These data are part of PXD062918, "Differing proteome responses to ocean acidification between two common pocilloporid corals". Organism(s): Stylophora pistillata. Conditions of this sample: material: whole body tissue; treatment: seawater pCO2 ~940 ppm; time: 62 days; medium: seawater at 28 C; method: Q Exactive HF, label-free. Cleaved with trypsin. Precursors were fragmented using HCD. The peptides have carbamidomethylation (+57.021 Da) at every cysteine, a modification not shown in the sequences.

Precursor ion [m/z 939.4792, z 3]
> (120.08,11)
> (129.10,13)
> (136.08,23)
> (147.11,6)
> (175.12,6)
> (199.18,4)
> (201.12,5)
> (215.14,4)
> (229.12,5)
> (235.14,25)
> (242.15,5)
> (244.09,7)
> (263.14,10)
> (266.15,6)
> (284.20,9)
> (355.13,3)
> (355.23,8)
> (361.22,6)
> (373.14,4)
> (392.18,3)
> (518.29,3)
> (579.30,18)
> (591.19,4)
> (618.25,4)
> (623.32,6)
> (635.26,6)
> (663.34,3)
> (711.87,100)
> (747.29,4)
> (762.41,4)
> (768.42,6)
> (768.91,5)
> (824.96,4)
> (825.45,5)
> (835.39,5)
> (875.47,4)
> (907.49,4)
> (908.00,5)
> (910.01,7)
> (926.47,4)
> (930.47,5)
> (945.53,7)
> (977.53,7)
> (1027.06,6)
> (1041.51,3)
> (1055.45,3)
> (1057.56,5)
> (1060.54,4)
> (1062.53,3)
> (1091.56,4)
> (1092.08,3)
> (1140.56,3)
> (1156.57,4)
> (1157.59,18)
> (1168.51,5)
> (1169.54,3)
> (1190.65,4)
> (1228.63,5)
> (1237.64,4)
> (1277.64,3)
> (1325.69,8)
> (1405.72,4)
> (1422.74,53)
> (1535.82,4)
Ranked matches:
1. YVENEEYAGIIIPPAPPKPDFDVSR (99%)
Mods: none; Formula: C130H194N30O40; Monoisotopic mass: 2815.4069 Da; Error: +3.2 ppm; Intensity explained: 79%; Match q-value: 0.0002; Source protein: Sorting nexin (Snx6, A0A2B4RPA5); Species: Stylophora pistillata; Measured neutral mass: 2815.416 Da
What each peak is: 120.08 is immonium F; 136.08 is immonium Y; 175.12 is y1; 201.12 is int. VE-CO; 229.12 is int. VE; 235.14 is a2; 242.15 is int. AGI; 244.09 is int. EN; 263.14 is b2; 266.15 is int. PPA; 284.20 is int. GII; 355.13 is int. ENE-H2O; 355.23 is int. AGII; 361.22 is y3; 373.14 is int. ENE; 392.18 is b3; 579.30 is y10++; 618.25 is b5-NH3; 623.32 is y5; 635.26 is b5; 663.34 is y12++; 711.87 is y13++; 747.29 is b6-NH3; 768.42 is y14++; 824.96 is y15++; 835.39 is y7; 910.01 is y17++; 945.53 is y18++; 1027.06 is y19++; 1055.45 is b9; 1060.54 is y9; 1140.56 is y10-NH3; 1157.59 is y10; 1168.51 is b10; 1228.63 is y11; 1277.64 is y23++; 1325.69 is y12; 1405.72 is y13-NH3; 1422.74 is y13; 1535.82 is y14